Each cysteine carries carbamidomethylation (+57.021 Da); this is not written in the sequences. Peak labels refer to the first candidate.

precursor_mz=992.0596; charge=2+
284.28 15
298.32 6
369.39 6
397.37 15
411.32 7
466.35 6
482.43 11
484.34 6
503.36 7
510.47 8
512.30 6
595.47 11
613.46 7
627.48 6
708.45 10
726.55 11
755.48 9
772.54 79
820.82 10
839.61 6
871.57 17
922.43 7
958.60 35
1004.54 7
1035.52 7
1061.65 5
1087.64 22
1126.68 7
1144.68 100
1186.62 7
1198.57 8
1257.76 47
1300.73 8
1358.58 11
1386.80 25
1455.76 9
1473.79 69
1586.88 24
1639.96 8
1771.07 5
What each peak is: 284.28 is b3; 369.39 is a4; 397.37 is b4; 482.43 is a5; 503.36 is y4; 510.47 is b5; 708.45 is b7-H2O; 726.55 is b7; 755.48 is y7-NH3; 772.54 is y7; 839.61 is b8; 871.57 is y8; 958.60 is y9; 1087.64 is y10; 1126.68 is y11-H2O; 1144.68 is y11; 1257.76 is y12; 1386.80 is y13; 1455.76 is y14-H2O; 1473.79 is y14; 1586.88 is y15; 1771.07 is y17
Likeliest peptide: VIALLSELGESVPATTINR
Conf.: 99%
Modified residues: none | Molecular formula: C87H151N23O29 | Monoisotopic mass: 1982.1048 Da | Explained intensity: 80% | Backbone bonds with an ion: 12 of 18 | Precursor neutral mass: 1982.105 Da | Order taken from the database: V1-I2, P13-T15, T16-R19

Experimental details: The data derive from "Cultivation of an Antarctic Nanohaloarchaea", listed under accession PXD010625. Recorded for this sample: run type: fraction series; organism: Candidatus Nanohaloarchaeum antarcticus with Halorubrum lacusprofundi (enrichment co-culture); material: cells (whole cell protein extract); extract: SDS-PAGE gel slice, in-gel trypsin digest; fraction: gel slice 52-95 kDa. Proteins were cut into peptides with trypsin. Note that the instrument was Orbitrap Fusion Lumos. Low-resolution MS/MS; allow 0.5 m/z on fragment masses.